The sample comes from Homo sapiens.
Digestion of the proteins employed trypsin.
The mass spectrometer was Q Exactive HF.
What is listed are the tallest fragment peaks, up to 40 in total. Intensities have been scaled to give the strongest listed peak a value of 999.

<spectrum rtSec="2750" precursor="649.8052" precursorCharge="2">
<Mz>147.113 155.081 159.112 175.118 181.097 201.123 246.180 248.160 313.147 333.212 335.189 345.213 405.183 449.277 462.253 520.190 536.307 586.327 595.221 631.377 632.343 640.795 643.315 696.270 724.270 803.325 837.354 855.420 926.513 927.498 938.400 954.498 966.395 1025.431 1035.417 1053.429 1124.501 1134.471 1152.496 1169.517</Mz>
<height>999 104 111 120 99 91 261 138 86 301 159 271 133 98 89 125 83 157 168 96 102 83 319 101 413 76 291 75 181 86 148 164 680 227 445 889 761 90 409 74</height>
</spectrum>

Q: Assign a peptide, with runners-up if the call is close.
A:
#1 YC(+57.02)RDEIESVK	very strong, 99%

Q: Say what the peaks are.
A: 147.113 is y(1), 246.180 is y(2), 333.212 is y(3), 462.253 is y(4), 595.221 is b(4), 640.795 is p-H2O++, 724.270 is b(5), 837.354 is b(6), 938.400 is a(7), 966.395 is b(7), 1025.431 is a(8), 1035.417 is b(8)-H2O, 1053.429 is b(8), 1124.501 is a(9), 1152.496 is b(9)

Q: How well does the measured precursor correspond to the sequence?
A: Since the calculated m/z is 649.8059, the error works out to -1.1 ppm.